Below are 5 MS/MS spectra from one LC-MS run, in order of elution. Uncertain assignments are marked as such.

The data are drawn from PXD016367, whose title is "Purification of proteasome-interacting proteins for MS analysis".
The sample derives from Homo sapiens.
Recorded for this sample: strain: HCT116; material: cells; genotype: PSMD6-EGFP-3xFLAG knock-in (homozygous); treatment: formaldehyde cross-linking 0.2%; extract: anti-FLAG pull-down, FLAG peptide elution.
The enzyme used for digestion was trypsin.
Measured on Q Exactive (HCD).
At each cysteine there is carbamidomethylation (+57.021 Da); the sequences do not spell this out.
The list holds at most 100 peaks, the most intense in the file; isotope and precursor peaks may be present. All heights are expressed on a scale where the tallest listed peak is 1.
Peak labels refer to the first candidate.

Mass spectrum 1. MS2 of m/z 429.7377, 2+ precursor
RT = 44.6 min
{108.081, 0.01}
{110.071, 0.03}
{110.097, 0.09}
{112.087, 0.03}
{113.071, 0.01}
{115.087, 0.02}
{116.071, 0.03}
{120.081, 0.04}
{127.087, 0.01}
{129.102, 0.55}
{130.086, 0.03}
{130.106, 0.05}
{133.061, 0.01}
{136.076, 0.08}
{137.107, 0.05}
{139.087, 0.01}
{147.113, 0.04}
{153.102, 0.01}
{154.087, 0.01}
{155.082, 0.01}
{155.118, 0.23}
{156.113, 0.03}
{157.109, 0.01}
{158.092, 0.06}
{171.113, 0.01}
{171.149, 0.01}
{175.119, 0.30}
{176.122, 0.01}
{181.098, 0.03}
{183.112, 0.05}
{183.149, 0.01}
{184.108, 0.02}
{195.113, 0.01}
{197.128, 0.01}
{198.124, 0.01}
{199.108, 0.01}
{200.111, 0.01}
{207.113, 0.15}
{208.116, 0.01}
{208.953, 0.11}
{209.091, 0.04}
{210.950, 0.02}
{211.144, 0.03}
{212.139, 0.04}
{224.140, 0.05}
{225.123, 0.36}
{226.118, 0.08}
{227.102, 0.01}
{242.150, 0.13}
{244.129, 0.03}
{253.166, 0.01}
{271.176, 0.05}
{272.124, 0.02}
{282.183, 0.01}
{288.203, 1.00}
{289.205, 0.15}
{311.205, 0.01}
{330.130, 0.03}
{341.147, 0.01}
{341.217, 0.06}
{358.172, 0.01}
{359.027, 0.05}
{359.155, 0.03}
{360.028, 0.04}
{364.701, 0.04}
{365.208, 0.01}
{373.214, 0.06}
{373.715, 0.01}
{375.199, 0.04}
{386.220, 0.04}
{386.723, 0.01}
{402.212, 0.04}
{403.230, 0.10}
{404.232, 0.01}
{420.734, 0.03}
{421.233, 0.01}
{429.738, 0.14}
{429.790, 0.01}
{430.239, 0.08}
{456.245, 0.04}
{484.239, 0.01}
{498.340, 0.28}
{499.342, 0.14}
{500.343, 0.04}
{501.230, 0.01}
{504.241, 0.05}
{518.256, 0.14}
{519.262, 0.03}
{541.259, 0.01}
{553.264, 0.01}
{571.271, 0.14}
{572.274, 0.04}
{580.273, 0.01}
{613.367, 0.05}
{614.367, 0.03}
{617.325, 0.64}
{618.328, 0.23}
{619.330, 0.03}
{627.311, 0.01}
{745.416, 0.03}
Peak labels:
y1	175.12
y2	288.20
y3	403.23
y4	518.26
y5	617.33
y6	745.42
y6++	373.21
b2	242.15
b3	341.22
b4	456.25
b5	571.27
y1-H2O	157.11
y1-NH3	158.09
y2-NH3	271.18
y4-NH3	501.23
y6-NH3++	364.70
b2-H2O	224.14
b2-NH3	225.12
b5-H2O	553.26
precursor-H2O++	420.73
precursor++	429.74
internal-VDD	330.13
imm R-NH3	112.09
y1 M+1	176.12
y2 M+1	289.21
y6++ M+1	373.72
y3 M+1	404.23
precursor-H2O++ M+1	421.23
precursor++ M+1	430.24
y4 M+1	519.26
b5 M+1	572.27
y5 M+1	618.33
y5 M+2	619.33
Peptide call: [Delta:H(2)C(2)]-SKVDDLR
Confidence: 85%
Mods: an acetaldehyde adduct on the N-terminus | Cleavages seen: 6 of 6 | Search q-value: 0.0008

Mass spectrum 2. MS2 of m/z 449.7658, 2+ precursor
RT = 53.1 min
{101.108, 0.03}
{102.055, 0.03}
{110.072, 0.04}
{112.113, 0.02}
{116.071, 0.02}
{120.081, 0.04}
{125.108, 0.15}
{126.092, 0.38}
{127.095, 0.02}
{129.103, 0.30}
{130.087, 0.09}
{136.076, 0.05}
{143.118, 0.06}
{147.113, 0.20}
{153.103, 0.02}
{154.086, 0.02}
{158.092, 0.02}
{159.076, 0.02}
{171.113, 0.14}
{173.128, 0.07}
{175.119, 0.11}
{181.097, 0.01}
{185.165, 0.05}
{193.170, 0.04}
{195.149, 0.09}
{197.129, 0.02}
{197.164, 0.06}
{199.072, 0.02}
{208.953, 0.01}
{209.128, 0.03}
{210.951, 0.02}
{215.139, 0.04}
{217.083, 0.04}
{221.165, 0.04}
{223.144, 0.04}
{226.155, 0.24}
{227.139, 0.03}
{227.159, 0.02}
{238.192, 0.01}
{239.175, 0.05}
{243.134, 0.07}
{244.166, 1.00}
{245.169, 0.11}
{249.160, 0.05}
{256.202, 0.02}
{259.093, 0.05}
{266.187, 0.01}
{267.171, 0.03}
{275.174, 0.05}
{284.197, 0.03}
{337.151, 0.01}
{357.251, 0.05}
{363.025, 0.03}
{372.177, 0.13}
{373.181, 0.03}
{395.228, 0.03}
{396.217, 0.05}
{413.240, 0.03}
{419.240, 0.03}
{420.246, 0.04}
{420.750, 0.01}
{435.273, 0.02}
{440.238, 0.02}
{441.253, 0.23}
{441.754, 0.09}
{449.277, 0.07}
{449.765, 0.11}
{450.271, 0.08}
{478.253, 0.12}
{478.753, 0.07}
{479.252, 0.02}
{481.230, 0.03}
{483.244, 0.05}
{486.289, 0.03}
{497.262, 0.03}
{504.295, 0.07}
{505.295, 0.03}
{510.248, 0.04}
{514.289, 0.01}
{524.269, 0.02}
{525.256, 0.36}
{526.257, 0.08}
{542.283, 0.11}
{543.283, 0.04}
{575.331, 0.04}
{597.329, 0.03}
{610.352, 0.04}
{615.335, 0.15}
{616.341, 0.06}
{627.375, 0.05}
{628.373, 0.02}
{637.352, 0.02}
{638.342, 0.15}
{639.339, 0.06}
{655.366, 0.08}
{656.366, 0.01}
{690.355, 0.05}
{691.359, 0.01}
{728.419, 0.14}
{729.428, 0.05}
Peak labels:
y1	147.11
y2	244.17
y3	357.25
y4	486.29
y5	615.34
y6	728.42
b1	171.11
b2	284.20
b3	413.24
b4	542.28
b5	655.37
y1-H2O	129.10
y1-NH3	130.09
y2-H2O	226.16
y2-NH3	227.14
y5-H2O	597.33
b2-H2O	266.19
b2-NH3	267.17
b3-H2O	395.23
b3-NH3	396.22
b4-H2O	524.27
b4-NH3	525.26
b5-H2O	637.35
b5-NH3	638.34
a1	143.12
a2	256.20
a4	514.29
a5	627.38
precursor-NH3++	441.25
precursor++	449.77
internal-LE-CO	215.14
internal-LE	243.13
internal-EE	259.09
internal-LEE	372.18
imm K	101.11
imm E	102.06
y2-H2O M+1	227.16
y2 M+1	245.17
internal-LEE M+1	373.18
precursor-NH3++ M+1	441.75
precursor++ M+1	450.27
b4-NH3 M+1	526.26
b4 M+1	543.28
y5 M+1	616.34
a5 M+1	628.37
b5-NH3 M+1	639.34
b5 M+1	656.37
y6 M+1	729.43
Peptide call: [Acetyl]-KLEEIPK
Confidence: 90%
Mods: acetylation on the N-terminus | Chemical formula: C41H71N9O13 | Cleavages seen: 6 of 6 | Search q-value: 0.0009

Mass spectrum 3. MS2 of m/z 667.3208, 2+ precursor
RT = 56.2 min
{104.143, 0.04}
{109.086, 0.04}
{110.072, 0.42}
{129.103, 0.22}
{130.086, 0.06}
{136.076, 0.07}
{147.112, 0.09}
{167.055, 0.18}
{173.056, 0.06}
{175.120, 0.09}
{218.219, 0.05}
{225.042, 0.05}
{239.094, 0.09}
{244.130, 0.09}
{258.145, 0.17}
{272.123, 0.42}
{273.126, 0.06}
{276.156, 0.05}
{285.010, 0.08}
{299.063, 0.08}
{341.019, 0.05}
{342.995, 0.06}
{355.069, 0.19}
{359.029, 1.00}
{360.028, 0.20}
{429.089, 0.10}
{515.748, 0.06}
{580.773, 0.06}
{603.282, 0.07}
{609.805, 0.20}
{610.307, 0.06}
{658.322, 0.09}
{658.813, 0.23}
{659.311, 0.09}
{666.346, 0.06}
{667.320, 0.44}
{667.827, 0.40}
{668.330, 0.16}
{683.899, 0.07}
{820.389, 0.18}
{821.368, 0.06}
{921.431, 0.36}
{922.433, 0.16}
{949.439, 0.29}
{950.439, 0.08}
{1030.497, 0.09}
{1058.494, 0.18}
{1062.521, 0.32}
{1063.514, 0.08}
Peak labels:
y1	147.11
y2	276.16
y8	949.44
y9	1062.52
y11++	609.81
b2	173.06
b3	272.12
b9	921.43
b10	1058.49
y1-H2O	129.10
y1-NH3	130.09
y2-H2O	258.15
a3	244.13
a10	1030.50
precursor-H2O++	658.32
precursor-NH3++	658.81
precursor++	667.32
imm H	110.07
b3 M+1	273.13
y11++ M+1	610.31
precursor-NH3++ M+1	659.31
precursor++ M+1	667.83
precursor++ M+2	668.33
b9 M+1	922.43
y8 M+1	950.44
Peptide call: DGVIEASINHEK + a sodium ion in place of a proton (+21.982 Da) (site open)
Confidence: 90%

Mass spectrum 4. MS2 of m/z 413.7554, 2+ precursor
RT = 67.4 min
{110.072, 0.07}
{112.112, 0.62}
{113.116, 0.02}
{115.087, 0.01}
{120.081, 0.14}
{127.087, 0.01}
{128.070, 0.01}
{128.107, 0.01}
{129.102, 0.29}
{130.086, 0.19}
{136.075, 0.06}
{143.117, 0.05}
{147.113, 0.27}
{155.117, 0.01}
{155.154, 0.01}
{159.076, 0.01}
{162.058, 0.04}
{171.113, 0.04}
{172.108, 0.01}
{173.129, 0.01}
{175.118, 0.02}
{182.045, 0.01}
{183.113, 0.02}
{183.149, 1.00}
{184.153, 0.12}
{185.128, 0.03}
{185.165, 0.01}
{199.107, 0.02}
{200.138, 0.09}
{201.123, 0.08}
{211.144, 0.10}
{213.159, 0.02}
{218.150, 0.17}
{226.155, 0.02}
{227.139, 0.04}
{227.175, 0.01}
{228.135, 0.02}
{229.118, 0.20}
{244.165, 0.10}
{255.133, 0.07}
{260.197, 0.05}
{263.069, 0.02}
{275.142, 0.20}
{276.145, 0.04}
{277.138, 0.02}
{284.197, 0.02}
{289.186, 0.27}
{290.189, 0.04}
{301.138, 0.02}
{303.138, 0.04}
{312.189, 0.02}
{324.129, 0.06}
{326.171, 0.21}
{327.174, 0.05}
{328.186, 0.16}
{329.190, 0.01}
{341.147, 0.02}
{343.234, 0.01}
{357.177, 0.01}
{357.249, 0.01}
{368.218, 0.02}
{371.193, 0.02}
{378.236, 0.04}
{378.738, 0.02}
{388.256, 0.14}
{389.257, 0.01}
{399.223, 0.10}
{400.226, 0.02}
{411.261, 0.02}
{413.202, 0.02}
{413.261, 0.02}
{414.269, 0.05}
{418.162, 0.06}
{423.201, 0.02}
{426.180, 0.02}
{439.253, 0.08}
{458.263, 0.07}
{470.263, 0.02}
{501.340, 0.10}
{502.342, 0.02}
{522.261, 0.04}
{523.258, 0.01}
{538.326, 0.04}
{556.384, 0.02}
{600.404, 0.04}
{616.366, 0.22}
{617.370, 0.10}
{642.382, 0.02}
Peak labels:
y1	147.11
y2	218.15
y3	289.19
y4	388.26
y5	501.34
y6	616.37
b2	211.14
b3	326.17
b4	439.25
b5	538.33
y1-H2O	129.10
y1-NH3	130.09
y2-H2O	200.14
y2-NH3	201.12
a2	183.15
a4	411.26
internal-VA-CO	143.12
internal-VA	171.11
internal-LV-CO	185.17
internal-LV	213.16
internal-LD	229.12
internal-LVA	284.20
internal-DLV	328.19
internal-DLVA	399.22
a2 M+1	184.15
y3 M+1	290.19
b3 M+1	327.17
internal-DLV M+1	329.19
y4 M+1	389.26
internal-DLVA M+1	400.23
y5 M+1	502.34
y6 M+1	617.37
Peptide call: [Delta:H(2)C(2)]-ALDLVAAK
Confidence: 90%
Mods: an acetaldehyde adduct on the N-terminus | Cleavages seen: 6 of 7 | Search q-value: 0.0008

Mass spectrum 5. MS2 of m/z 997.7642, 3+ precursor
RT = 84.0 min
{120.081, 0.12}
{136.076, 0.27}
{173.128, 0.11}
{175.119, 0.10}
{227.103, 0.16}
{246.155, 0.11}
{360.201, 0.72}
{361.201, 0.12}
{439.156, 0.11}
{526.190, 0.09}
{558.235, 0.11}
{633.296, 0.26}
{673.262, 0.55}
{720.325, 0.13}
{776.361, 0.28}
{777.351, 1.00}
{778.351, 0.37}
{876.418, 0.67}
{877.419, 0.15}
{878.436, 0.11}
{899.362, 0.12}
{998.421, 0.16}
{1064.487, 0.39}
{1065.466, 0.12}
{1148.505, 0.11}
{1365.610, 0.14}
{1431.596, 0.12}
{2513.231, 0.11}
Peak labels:
y1	175.12
y2	246.16
y3	360.20
y6	633.30
y7	720.33
y8	777.35
y9	876.42
y11	1064.49
b5	558.24
b6	673.26
b8	899.36
b13-H2O	1431.60
internal-PE	227.10
internal-HDAD	439.16
imm F	120.08
imm Y	136.08
y3 M+1	361.20
y8 M+1	778.35
y9 M+1	877.42
Peptide call: FSHDADPEVSYNSIFAM[Oxidation]GMVGSGTN[Deamidated]NAR
Confidence: 75%
Close rivals: FSHDADPEVSYNSIFAM[Oxidation]GMVGSGTNN[Deamidated]AR, 10%